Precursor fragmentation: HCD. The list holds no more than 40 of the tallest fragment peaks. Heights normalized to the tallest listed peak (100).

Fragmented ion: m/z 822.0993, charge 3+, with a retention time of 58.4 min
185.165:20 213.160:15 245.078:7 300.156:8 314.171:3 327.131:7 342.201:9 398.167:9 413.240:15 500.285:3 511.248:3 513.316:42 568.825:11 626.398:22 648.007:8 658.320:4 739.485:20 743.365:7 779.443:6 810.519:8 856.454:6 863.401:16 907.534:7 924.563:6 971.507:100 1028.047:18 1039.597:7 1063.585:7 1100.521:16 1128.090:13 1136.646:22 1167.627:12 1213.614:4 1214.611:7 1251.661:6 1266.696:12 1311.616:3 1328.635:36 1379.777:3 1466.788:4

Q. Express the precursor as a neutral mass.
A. The expression (m/z − 1.00728) × 3 evaluates to 2463.276 Da.

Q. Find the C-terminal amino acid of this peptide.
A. Arginine (R)

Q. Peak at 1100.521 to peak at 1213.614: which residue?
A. The gap comes to 113.093. The residue that fits is leucine or isoleucine (L/I), residue mass 113.084.

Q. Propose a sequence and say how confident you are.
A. RTLENELDELDPDNALLPAGLR
Match probability: 0.99

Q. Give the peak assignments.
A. 513.32 -> y(5), 1328.64 -> b(11), 626.40 -> y(6), 1136.65 -> y(11), 739.49 -> y(7), 1100.52 -> b(9), 863.40 -> b(15)^2, 568.83 -> y(11)^2, 398.17 -> int PDNA, 810.52 -> y(8), 245.08 -> int DE, 907.53 -> y(9)-17, 743.37 -> b(6), 327.13 -> int PDN, 1039.60 -> y(10), 856.45 -> b(7), 924.56 -> y(9), 1251.66 -> y(12), 1213.61 -> b(10), 500.29 -> b(4), 1311.62 -> b(11)-17, 511.25 -> int PDNAL

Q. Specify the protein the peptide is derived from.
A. Tropomodulin-1 (TMOD1, P28289), residues 28 to 49.

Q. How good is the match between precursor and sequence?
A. The theoretical value, m/z 822.0941, yields a relative error of +6.3 ppm.

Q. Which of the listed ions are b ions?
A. b4, b6, b7, b9, b10, b11 and b15.